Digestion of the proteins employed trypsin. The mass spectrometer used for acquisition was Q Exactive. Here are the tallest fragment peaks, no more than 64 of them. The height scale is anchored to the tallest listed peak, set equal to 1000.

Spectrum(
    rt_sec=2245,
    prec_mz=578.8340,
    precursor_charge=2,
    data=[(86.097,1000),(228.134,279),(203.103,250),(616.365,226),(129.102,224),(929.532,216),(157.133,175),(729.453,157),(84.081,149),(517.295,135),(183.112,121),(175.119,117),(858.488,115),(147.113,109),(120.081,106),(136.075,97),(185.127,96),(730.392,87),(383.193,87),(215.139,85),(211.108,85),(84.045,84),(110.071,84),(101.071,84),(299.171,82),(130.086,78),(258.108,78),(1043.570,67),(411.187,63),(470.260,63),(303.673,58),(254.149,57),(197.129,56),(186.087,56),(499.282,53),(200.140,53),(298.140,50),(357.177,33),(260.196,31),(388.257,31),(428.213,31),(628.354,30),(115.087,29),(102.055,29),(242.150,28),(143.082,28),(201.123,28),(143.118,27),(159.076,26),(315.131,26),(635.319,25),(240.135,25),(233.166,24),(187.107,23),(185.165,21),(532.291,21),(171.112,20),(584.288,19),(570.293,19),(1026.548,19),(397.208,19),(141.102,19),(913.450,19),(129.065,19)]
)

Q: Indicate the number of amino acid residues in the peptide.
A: Length: 10 residues.

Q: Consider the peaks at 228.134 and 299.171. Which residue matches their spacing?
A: The spacing of 71.037 matches alanine (A), whose residue mass is 71.037.

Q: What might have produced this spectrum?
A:
- LNAELVEQLK 99%

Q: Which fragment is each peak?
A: immonium E-H2O = 84.045, immonium K-NH3 = 84.081, immonium L/I = 86.097, immonium Q = 101.071, immonium E = 102.055, y1-H2O = 129.102, y1-NH3 = 130.086, y1 = 147.113, int(NA) = 186.087, a2 = 200.140, b2-NH3 = 211.108, b2 = 228.134, int(QL) = 242.150, int(EQ) = 258.108, y2 = 260.196, b3 = 299.171, int(NAE) = 315.131, int(VEQ) = 357.177, y3 = 388.257, b4-NH3 = 411.187, b4 = 428.213, int(LVEQ) = 470.260, y4-H2O = 499.282, y4 = 517.295, y5 = 616.365, y6 = 729.453, y7 = 858.488, y8 = 929.532, y9-NH3 = 1026.548, y9 = 1043.570

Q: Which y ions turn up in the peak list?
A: y1, y2, y3, y4, y5, y6, y7, y8 and y9.

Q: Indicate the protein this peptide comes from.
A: Uncharacterized protein (JAO13_07325, A0A8E1SG19, Burkholderia cepacia), residues 59 to 68 (shared; other genes: 14).

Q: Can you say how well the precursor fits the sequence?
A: The m/z should be 578.8322 in theory, so the error is +3.0 ppm.